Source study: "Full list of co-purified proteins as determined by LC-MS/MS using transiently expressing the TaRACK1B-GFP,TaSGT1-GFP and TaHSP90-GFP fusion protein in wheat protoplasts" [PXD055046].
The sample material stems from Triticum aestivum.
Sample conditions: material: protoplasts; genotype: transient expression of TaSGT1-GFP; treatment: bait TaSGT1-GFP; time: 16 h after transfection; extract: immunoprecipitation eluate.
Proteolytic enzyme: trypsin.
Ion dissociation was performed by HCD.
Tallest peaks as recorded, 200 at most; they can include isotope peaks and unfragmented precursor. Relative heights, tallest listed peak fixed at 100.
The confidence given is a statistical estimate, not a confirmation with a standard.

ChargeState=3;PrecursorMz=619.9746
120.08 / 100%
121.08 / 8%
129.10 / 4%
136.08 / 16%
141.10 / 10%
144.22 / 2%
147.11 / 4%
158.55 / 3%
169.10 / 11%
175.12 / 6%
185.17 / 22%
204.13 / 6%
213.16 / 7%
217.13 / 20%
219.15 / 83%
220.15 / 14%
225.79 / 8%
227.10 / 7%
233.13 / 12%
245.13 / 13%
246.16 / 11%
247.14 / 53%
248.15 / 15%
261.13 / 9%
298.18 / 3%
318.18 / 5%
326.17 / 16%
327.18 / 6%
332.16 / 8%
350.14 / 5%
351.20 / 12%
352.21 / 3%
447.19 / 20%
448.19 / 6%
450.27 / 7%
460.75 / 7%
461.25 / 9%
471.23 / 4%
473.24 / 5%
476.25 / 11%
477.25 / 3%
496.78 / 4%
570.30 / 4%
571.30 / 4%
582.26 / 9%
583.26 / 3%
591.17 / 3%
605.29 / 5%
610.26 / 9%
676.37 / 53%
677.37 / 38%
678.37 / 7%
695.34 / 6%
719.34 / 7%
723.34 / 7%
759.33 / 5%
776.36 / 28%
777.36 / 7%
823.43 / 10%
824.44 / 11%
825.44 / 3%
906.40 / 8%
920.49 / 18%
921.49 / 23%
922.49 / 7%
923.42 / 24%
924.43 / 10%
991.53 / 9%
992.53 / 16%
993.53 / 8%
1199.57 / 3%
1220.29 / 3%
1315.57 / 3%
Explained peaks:
175.12: y1
246.16: y2
476.25: y4
605.29: y5
719.34: y6
776.36: y7
923.42: y8
1199.57: y10
213.16: b2
759.33: y7-NH3
906.40: y8-NH3
185.17: a2
318.18: IFG internal
332.16: PYA internal
350.14: YAD internal
447.19: PYAD internal
610.26: PYADY internal
723.34: PYADYI internal
120.08: immonium F
136.08: immonium Y
121.08: immonium F 13C
448.19: PYAD internal 13C
477.25: y4 13C
777.36: y7 13C
924.43: y8 13C
Match: VLPYADYIFGNETEAR
Assignment confidence: 0.99
Other possibilities: none close
Chemical formula: C85H124N20O27; Precursor error: +4.0 ppm; Share of listed intensity explained: 37%; Backbone bonds with an ion: 9 of 15; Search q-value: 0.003; Measured neutral mass: 1856.902 Da; Order not shown by the fragments: V1-L2, P3-D6, Y7-I8, T13-E14